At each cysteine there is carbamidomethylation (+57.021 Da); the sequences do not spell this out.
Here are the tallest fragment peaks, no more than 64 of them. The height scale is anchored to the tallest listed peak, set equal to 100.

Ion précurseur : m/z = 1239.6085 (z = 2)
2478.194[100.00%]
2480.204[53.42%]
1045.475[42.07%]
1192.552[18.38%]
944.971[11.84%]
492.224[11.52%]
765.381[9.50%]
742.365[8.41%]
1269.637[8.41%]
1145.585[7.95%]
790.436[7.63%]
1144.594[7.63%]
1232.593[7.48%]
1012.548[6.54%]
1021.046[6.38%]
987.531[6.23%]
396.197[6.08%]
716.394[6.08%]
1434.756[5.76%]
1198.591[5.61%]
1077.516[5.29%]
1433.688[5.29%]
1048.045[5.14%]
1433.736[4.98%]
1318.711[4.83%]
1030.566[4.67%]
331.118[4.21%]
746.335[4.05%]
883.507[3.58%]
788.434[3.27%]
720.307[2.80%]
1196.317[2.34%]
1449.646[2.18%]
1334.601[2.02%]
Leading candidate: QIVLFDAIEDAAFPEVNNMEGR - 0.90
Formula: C109H168N28O36S
Error: +5.2 ppm
Backbone bonds with an ion: 7 of 21
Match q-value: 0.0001
Ion assignments:
492.224,y(4)
720.307,y(6) +NN
1045.475,y(9) +PEV
1192.552,y(10) +F
1334.601,y(12) +AA
1449.646,y(13) +D
716.394,b(6)
1144.594,b(10)
1433.736,b(13) +AAF
883.507,b(8)-17
1012.548,b(9)-17
1198.591,b(11)-17
1269.637,b(12)-17
2478.194,precursor

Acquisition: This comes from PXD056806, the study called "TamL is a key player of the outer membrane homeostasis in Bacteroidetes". The sample originates from Flavobacterium johnsoniae. Sample details: medium: CYE medium. Protein digestion was performed with trypsin. Instrument | timsTOF Pro.